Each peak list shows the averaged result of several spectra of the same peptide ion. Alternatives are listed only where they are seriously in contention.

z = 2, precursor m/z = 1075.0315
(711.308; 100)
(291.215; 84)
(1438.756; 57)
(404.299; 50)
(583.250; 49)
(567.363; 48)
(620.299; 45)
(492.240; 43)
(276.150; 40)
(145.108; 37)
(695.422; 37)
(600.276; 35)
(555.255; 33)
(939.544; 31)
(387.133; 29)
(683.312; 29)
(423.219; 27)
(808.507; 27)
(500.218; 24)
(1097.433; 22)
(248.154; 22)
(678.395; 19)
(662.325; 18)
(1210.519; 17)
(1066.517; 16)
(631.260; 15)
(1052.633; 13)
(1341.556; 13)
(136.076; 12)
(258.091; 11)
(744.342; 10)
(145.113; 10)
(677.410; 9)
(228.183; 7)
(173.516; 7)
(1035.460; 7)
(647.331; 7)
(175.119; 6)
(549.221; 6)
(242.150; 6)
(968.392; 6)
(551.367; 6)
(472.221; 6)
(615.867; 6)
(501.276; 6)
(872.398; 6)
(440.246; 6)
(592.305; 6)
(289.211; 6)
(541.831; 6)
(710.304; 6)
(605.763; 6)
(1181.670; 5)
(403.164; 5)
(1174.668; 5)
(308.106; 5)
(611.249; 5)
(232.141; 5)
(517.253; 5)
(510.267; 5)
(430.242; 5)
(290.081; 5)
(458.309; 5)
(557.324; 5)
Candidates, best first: {"(itraq4)-MFC(cam)QPC(cam)EIMIQYLK(itraq4)": "99%"}
Modified residues: an iTRAQ 4-plex tag on the N-terminus, carbamidomethylation on C3, carbamidomethylation on C6 and an iTRAQ 4-plex tag on K14
Formula: C90[13C]6H153N21[15N]2O24S4
Monoisotopic mass: 2148.0484 Da
Intensity explained: 76%
Bond coverage: 12 of 13
Order taken from the database: P5-C6
Explained peaks:
(711.308; 100) <b(4)>
(291.215; 84) <y(1)>
(1438.756; 57) <y(10)>
(404.299; 50) <y(2)>
(583.250; 49) <b(3)>
(567.363; 48) <y(3)>
(620.299; 45) <?>
(492.240; 43) <?>
(276.150; 40) <b(1)>
(145.108; 37) <intact tag>
(695.422; 37) <y(4)>
(600.276; 35) <?>
(555.255; 33) <a(3)>
(939.544; 31) <y(6)>
(387.133; 29) <int. PC(cam)E>
(683.312; 29) <a(4)>
(423.219; 27) <b(2)>
(808.507; 27) <y(5)>
(500.218; 24) <int. PC(cam)EI>
(1097.433; 22) <b(7)>
(248.154; 22) <a(1)>
(678.395; 19) <y(4)-NH3>
(662.325; 18) <?>
(1210.519; 17) <b(8)>
(1066.517; 16) <p-NH3^2>
(631.260; 15) <int. PC(cam)EIM>
(1052.633; 13) <y(7)>
(1341.556; 13) <b(9)>
(136.076; 12) <imm(Y)>
(258.091; 11) <int. PC(cam)>
(744.342; 10) <int. PC(cam)EIMI>
(145.113; 10) <?>
(677.410; 9) <y(4)-H2O>
(228.183; 7) <?>
(173.516; 7) <?>
(1035.460; 7) <?>
(647.331; 7) <?>
(175.119; 6) <?>
(549.221; 6) <?>
(242.150; 6) <int. IQ>
(968.392; 6) <b(6)>
(551.367; 6) <?>
(472.221; 6) <?>
(615.867; 6) <?>
(501.276; 6) <?>
(872.398; 6) <?>
(440.246; 6) <?>
(592.305; 6) <?>
(289.211; 6) <?>
(541.831; 6) <?>
(710.304; 6) <?>
(605.763; 6) <?>
(1181.670; 5) <y(8)>
(403.164; 5) <int. C(cam)EI>
(1174.668; 5) <?>
(308.106; 5) <int. FC(cam)>
(611.249; 5) <?>
(232.141; 5) <?>
(517.253; 5) <?>
(510.267; 5) <?>
(430.242; 5) <?>
(290.081; 5) <int. C(cam)E>
(458.309; 5) <?>
(557.324; 5) <?>

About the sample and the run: The analysed material came from Plasmodium falciparum. Acquired with HCD fragmentation.